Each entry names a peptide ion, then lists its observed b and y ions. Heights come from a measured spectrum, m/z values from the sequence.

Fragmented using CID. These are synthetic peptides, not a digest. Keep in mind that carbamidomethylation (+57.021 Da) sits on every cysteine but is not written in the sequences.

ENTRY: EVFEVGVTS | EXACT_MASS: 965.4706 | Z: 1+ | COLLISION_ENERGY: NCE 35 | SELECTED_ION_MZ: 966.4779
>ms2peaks
376.187	6 b3+
462.256	6 y5+
505.229	7 b4+
591.298	3 y6+
604.298	18 b5+
661.319	29 b6+
738.367	5 y7+
760.388	100 b7+
861.435	58 b8+
//

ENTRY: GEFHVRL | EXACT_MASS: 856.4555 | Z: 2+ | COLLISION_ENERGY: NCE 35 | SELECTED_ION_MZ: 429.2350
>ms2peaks
187.071	8 b2+
262.669	27 y4++
285.637	7 b5++
288.203	16 y2+
334.140	3 b3+
336.203	100 y5++
363.688	34 b6++
387.271	37 y3+
400.724	3 y6++
471.199	9 b4+
524.330	37 y4+
570.267	8 b5+
671.399	21 y5+
726.368	1 b6+
//

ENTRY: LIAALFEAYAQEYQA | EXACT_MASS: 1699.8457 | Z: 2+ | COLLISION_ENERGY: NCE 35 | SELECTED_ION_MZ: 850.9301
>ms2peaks
298.213	4 b3+
369.250	8 b4+
381.177	12 y3+
482.334	16 b5+
510.219	10 y4+
629.402	30 b6+
638.278	25 y5+
709.315	57 y6+
758.445	40 b7+
829.482	82 b8+
872.378	40 y7+
943.416	24 y8+
992.545	100 b9+
1063.582	45 b10+
1072.458	24 y9+
1191.641	39 b11+
1219.527	18 y10+
1320.683	74 b12+
1332.611	7 y11+
1403.648	5 y12+
1483.747	38 b13+
//

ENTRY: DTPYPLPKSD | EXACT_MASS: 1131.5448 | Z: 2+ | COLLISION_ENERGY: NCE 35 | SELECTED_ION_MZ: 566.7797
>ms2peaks
217.082	3 b2+
221.077	1 y2+
446.225	25 y4+
458.742	100 y8++
477.198	19 b4+
500.261	5 b9++
509.266	5 y9++
559.309	1 y5+
656.361	57 y6+
687.335	17 b6+
819.425	2 y7+
912.483	2 b8+
916.477	13 y8+
//

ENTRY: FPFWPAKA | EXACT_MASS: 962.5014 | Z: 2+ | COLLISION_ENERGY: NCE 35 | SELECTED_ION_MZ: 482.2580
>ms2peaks
218.150	6 y2+
245.128	18 b2+
289.187	2 y3+
360.197	8 y6++
386.240	41 y4+
392.197	11 b3+
408.724	100 y7++
437.734	6 b7++
572.319	23 y5+
578.276	16 b4+
675.329	2 b5+
719.388	47 y6+
746.366	35 b6+
816.440	10 y7+
874.461	3 b7+
//

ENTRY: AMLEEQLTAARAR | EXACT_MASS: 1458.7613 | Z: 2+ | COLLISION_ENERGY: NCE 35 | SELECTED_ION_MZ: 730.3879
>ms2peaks
246.156	11 y2+
316.169	10 b3+
323.193	3 y6++
379.735	3 y7++
402.257	10 y3+
443.764	65 y8++
445.212	12 b4+
473.294	10 y4+
508.286	100 y9++
544.331	13 y5+
572.807	23 y10++
574.254	13 b5+
607.814	4 b11++
629.349	58 y11++
643.332	3 b12++
645.379	30 y6+
694.869	19 y12++
702.313	38 b6+
758.463	13 y7+
815.397	10 b7+
886.522	16 y8+
916.444	3 b8+
987.482	3 b9+
1015.564	8 y9+
1058.519	3 b10+
1144.607	7 y10+
1214.620	22 b11+
1257.691	13 y11+
1285.657	34 b12+
//

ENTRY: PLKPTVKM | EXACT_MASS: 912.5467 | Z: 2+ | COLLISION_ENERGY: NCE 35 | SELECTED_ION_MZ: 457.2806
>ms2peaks
150.058	4 y1+
211.144	25 b2+
278.153	9 y2+
339.239	15 b3+
352.212	7 y6++
377.222	3 y3+
382.755	100 b7++
408.754	3 y7++
436.292	10 b4+
478.269	1 y4+
537.340	2 b5+
575.322	45 y5+
636.408	26 b6+
703.417	33 y6+
764.503	7 b7+
816.501	6 y7+
//

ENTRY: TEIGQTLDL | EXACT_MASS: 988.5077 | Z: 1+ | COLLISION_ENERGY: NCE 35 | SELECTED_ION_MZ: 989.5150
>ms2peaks
344.182	3 b3+
401.203	2 b4+
461.261	2 y4+
529.262	16 b5+
589.319	4 y5+
630.309	16 b6+
646.341	17 y6+
743.393	43 b7+
759.425	50 y7+
858.420	100 b8+
//

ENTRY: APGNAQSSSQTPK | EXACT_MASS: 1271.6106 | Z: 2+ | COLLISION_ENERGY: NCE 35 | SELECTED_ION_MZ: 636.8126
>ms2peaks
226.119	5 b3+
244.166	15 y2+
340.162	10 b4+
345.213	6 y3+
411.199	8 b5+
467.235	2 y9++
473.272	3 y4+
524.257	3 y10++
539.257	7 b6+
552.768	5 y11++
560.304	9 y5+
601.294	100 y12++
626.289	3 b7+
647.336	9 y6+
713.321	2 b8+
734.368	35 y7+
862.427	35 y8+
928.412	4 b10+
933.464	19 y9+
1029.460	12 b11+
1047.506	4 y10+
1104.528	16 y11+
//

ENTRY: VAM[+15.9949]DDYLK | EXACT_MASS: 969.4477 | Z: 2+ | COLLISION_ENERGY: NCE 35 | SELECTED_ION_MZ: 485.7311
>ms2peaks
147.113	3 y1+
171.113	17 b2+
260.197	3 y2+
318.148	6 b3+
400.678	32 y6++
423.260	9 y3+
433.175	3 b4+
436.197	40 y7++
538.287	6 y4+
548.202	5 b5+
653.314	35 y5+
711.265	2 b6+
800.349	100 y6+
824.349	9 b7+
871.387	37 y7+
//

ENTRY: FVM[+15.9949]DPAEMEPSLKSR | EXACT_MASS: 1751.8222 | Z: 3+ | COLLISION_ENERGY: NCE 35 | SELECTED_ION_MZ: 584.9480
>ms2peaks
247.144	7 b2+
295.685	2 y5++
344.211	4 y6++
394.180	5 b3+
408.732	1 y7++
474.253	3 y8++
509.206	6 b4+
538.774	1 y9++
574.292	2 y10++
622.819	31 y11++
680.332	18 y12++
687.415	6 y6+
753.850	100 y13++
803.384	4 y14++
806.339	3 b7+
816.457	1 y7+
937.379	1 b8+
1066.422	2 b9+
//

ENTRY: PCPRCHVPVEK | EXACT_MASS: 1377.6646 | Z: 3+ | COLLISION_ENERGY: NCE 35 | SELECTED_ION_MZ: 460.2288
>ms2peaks
147.113	2 y1+
258.091	15 b2+
276.155	2 y2+
404.671	9 b6++
454.205	24 b7++
472.277	16 y4+
502.731	2 b8++
552.266	10 b9++
561.298	100 y9++
571.345	2 y5+
616.787	9 b10++
641.313	15 y10++
808.334	2 b6+
907.403	6 b7+
//

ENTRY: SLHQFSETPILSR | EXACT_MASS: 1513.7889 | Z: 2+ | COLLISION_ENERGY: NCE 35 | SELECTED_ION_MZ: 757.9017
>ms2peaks
262.151	1 y2+
338.182	12 b3+
375.235	3 y3+
466.241	24 b4+
585.372	24 y5+
589.314	3 y10++
613.309	16 b5+
627.330	3 b11++
657.844	100 y11++
686.420	15 y6+
700.341	6 b6+
714.386	3 y12++
815.462	9 y7+
829.384	7 b7+
902.494	40 y8+
930.432	9 b8+
1049.563	51 y9+
1140.568	3 b10+
1177.621	30 y10+
1253.652	3 b11+
1340.684	1 b12+
//